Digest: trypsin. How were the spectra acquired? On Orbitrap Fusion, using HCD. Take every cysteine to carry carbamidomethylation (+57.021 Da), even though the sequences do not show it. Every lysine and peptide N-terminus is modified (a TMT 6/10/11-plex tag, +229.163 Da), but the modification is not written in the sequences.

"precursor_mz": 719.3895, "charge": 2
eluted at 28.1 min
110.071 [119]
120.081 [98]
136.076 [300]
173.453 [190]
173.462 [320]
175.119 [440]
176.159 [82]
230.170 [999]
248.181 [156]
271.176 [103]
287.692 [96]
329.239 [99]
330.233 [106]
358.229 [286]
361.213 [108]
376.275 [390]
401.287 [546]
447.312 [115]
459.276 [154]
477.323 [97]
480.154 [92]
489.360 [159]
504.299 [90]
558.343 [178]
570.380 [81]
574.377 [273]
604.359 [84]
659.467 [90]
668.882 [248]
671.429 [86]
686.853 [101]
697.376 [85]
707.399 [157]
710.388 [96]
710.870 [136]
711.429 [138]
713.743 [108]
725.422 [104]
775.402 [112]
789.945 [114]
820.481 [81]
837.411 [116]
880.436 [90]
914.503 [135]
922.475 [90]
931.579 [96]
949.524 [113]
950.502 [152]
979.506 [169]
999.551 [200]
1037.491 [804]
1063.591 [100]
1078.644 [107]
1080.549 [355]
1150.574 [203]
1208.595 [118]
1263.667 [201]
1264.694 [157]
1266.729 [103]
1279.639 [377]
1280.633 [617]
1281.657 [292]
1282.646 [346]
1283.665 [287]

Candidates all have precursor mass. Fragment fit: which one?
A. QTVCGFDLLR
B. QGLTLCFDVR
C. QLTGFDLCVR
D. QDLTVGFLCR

A

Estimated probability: 0.99
Peak annotations: 175.12 y1+ +R, 401.29 y3+ +LL, 880.44 y7+, 979.51 y8+ +V, 1080.55 y9+ +T, 358.23 b1+ +Q, 459.28 b2+ +T, 558.34 b3+ +V, 775.40 b5+ +CG, 922.48 b6+ +F, 1037.49 b7+ +D, 1150.57 b8+ +L, 1263.67 b9+ +L, 271.18 y2-NH3+, 330.23 a1+, 710.39 precursor-H2O++, 710.87 precursor-NH3++, 480.15 internal CGFD, 120.08 F immonium, 230.17 tag ion